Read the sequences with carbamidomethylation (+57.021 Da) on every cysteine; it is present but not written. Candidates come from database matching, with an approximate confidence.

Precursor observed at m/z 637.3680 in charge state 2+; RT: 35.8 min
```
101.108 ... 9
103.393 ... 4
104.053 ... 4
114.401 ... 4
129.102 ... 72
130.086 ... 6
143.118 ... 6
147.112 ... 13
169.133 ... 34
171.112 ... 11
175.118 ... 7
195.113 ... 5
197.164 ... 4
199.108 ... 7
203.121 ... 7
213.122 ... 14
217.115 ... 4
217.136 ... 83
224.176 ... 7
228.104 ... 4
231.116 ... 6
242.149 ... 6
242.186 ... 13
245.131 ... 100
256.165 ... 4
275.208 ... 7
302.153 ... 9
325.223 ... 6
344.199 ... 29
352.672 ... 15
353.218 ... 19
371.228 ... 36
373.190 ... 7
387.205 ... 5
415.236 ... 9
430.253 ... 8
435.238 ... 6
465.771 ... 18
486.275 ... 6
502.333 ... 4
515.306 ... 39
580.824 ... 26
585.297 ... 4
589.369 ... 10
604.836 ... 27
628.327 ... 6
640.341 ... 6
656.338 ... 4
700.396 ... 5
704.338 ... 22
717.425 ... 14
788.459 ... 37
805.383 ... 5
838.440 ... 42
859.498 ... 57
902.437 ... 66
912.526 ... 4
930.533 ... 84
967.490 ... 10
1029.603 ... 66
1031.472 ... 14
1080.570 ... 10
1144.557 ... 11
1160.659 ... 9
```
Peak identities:
- y1, 147.112
- y2, 275.208
- y4, 502.333
- y5, 589.369
- y6, 717.425
- y7, 788.459
- y8, 859.498
- y8(2+), 430.253
- y9, 930.533
- y9(2+), 465.771
- y10, 1029.603
- y10(2+), 515.306
- y11(2+), 580.824
- b2, 245.131
- b3, 344.199
- b4, 415.236
- b5, 486.275
- y1-H2O, 129.102
- y1-NH3, 130.086
- y6-NH3, 700.396
- y9-H2O, 912.526
- a2, 217.136
- int VA-CO, 143.118
- int VA, 171.112
- int MV-CO, 203.121
- int MV, 231.116
- int VAA, 242.149
- int LK, 242.186
- int MVA, 302.153
- int MVAA, 373.190
- immonium K, 101.108
- immonium M, 104.053
Proposed peptides: {"IMVAAAQSNLKK": "near certain, 99%"}
Modified residues: none | Explained intensity: 65% | Protein match: Aldehyde dehydrogenase domain-containing protein (AXG93_3825s1230, A0A176W9A7) | Taxon: Marchantia polymorpha | Precursor neutral mass: 1272.721 Da

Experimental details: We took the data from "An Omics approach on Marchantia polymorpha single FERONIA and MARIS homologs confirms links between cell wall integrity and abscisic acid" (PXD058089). Sample: Marchantia polymorpha. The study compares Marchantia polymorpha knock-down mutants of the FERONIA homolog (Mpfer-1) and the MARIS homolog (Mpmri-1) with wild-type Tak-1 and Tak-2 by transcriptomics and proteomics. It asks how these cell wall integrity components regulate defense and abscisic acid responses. Experimental condition: run type: fraction series; material: thallus with rhizoids; pooled conditions: Tak-1, Tak-2, Mpfer-1, Mpmri-1; extract: strong cation exchange fractionation; fraction: SCX fraction 8. Enzymatic digestion was performed using trypsin. The mass spectrometer used was Q Exactive Plus, with HCD as the fragmentation method.